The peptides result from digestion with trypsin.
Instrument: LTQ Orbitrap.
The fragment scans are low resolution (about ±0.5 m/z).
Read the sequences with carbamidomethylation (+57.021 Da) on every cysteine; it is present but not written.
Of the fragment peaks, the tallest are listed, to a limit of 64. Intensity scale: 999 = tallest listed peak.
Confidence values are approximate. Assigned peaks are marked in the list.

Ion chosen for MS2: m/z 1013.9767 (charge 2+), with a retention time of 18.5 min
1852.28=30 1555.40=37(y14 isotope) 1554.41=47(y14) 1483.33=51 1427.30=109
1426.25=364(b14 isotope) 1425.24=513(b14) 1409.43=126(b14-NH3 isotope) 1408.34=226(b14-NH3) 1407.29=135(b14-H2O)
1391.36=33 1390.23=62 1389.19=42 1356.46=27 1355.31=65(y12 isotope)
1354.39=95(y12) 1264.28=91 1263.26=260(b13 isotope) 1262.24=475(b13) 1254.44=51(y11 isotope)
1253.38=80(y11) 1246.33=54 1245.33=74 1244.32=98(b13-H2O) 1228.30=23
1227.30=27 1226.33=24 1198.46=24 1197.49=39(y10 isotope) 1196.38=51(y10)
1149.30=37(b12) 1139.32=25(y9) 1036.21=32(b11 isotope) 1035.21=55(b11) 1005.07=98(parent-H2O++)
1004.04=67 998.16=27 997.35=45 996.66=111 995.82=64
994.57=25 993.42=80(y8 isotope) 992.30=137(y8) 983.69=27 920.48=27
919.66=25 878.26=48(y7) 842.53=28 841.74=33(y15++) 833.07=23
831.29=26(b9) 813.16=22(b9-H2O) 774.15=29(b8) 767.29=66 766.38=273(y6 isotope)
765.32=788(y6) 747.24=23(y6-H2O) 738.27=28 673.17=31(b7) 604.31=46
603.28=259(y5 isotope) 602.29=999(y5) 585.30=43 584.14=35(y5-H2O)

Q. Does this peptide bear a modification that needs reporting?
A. The answer is no.

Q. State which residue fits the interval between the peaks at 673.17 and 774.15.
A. Between the peaks lies a gap of 100.98, matching threonine (T), for which the residue mass is 101.05.

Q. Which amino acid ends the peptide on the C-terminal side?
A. R, that is, arginine.

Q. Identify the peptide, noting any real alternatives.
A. TSGVQAETGGFNIYPNTDR
Certainty: 0.99

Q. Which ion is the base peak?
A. m/z 602.29 is y5: the last 5 residues (PNTDR), charge 1+.

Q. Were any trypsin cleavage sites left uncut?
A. None.